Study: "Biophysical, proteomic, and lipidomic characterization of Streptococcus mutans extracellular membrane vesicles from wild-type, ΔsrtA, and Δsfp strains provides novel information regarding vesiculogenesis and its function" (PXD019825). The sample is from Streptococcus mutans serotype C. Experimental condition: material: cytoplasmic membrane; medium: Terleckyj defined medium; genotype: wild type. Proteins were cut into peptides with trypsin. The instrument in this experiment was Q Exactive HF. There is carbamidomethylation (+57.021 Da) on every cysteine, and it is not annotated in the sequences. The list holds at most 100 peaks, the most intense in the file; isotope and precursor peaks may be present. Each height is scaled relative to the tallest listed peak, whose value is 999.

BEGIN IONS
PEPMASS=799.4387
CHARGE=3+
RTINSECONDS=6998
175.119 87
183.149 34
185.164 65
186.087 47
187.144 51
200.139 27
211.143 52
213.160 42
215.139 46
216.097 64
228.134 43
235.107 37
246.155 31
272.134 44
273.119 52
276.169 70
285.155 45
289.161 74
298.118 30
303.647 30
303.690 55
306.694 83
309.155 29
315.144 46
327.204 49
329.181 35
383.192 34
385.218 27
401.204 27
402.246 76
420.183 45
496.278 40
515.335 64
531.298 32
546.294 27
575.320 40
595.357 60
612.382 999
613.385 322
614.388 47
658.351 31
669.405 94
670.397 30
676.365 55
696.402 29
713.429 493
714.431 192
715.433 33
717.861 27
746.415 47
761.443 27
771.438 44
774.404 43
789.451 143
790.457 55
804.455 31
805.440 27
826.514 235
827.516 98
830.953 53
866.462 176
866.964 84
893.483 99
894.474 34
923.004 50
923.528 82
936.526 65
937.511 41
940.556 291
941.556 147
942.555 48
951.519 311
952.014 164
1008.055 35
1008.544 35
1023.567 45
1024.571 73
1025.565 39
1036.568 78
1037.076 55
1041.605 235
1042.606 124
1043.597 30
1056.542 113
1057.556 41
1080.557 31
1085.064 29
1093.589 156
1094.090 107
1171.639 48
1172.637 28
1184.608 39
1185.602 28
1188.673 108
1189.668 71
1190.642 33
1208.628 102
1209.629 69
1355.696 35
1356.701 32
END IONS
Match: FKGLETIFSGQFTNLTPLINR (confidence 0.99)
Mods: none; Chemical formula: C111H174N28O31; Backbone bonds with an ion: 14 of 20
Matched peaks: 612.382 = y5, 713.429 = y6, 613.385 = y5 13C, 940.556 = y8, 826.514 = y7, 1041.605 = y9, 714.431 = y6 13C, 941.556 = y8 13C, 789.451 = b7, 1042.606 = y9 13C, 1188.673 = y10, 1208.628 = b11, 827.516 = y7 13C, 175.119 = y1, 306.694 = y5(2+), 923.528 = y8-17, 402.246 = y3, 289.161 = y2, 1024.571 = y9-17, 1189.668 = y10 13C, 276.169 = b2, 1209.629 = b11 13C, 936.526 = b8, 216.097 = TN internal, 595.357 = y5-17, 790.457 = b7 13C, 676.365 = b6, 211.143 = PL internal, 273.119 = SGQ internal, 187.144 = TI-28 internal, 942.555 = y8 13C2, 1171.639 = y10-17, 186.087 = GQ internal, 614.388 = y5 13C2, 215.139 = TI internal, 771.438 = b7-18, 272.134 = y2-17, 228.134 = NL internal, 575.320 = b5, 235.107 = FS internal, 329.181 = TNL internal, 1355.696 = b12, 183.149 = PL-28 internal, 715.433 = y6 13C2, 1356.701 = b12 13C, 658.351 = b6-18, 696.402 = y6-17, 1172.637 = y10-17 13C, 200.139 = NL-28 internal, 385.218 = y3-17, 401.204 = GLET internal
Further peaks fit a co-eluting peptide: DIWQYFTVNTGVR, charge 2, m/z 799.90; its peaks: 546.294 = y5, 746.415 = y7, 893.483 = y8, 1056.542 = y9, 1184.608 = y10